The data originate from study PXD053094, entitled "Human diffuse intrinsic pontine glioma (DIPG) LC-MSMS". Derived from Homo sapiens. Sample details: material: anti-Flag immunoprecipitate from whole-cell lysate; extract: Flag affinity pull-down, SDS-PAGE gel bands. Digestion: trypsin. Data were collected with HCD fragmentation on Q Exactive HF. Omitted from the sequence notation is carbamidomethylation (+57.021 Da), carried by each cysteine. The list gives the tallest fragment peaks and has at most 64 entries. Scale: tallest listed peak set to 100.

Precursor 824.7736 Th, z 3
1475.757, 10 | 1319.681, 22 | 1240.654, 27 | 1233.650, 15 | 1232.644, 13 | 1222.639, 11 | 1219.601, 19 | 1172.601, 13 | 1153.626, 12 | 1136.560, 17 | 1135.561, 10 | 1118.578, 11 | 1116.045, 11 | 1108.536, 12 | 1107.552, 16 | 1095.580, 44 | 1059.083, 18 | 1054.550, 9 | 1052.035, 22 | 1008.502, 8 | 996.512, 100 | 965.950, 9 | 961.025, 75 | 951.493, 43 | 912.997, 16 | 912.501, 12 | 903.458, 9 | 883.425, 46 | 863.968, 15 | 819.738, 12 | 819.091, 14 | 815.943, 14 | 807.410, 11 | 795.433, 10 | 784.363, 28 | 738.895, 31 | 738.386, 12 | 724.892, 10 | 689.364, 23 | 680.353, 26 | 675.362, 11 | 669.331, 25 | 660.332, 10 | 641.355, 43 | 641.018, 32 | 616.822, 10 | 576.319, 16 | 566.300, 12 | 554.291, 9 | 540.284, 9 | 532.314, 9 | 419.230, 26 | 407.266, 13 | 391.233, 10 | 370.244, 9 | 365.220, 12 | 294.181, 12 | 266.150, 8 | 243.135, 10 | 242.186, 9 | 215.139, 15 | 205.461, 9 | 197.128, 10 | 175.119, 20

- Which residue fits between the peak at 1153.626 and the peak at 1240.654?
  The gap is 87.028, which matches serine (S), residue mass 87.032.

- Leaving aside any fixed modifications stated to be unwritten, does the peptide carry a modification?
  Negative.

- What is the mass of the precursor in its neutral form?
  In daltons, 2471.299, from (m/z − 1.00728) × 3.

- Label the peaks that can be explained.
  175.119 y(1), 540.284 y(4), 669.331 y(5), 784.363 y(6), 883.425 y(7), 996.512 y(8), 1095.580 y(9), 1232.644 y(10), 616.822 y(10)(2+), 1319.681 y(11), 660.332 y(11)(2+), 1475.757 y(13), 738.386 y(13)(2+), 951.493 y(17)(2+), 1008.502 y(18)(2+), 1052.035 y(19)(2+), 1116.045 y(20)(2+), 1172.601 y(21)(2+), 242.186 b(2), 370.244 b(3), 1054.550 b(10), 1153.626 b(11), 1240.654 b(12), 689.364 b(13)(2+), 738.895 b(14)(2+), 795.433 b(15)(2+), 1107.552 y(20)-NH3(2+), 554.291 b(5)-NH3, 1222.639 b(12)-H2O, 680.353 b(13)-H2O(2+), 819.091 precursor-NH3(3+), 215.139 int LE-CO, 243.135 int LE, 1233.650 y(10) iso1

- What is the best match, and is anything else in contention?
  KLQSNPSLEGVSHVIVDEVHER
Confidence: 99%

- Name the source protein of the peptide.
  ATP-dependent RNA helicase DHX30 (DHX30, Q7L2E3), residues 543 to 564.

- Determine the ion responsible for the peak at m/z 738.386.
  At m/z 738.386 the ion is y(13)(2+), which denotes the last 13 residues (GVSHVIVDEVHER), charge 2+.

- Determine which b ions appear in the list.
  b2, b3, b10, b11, b12, b13, b14 and b15.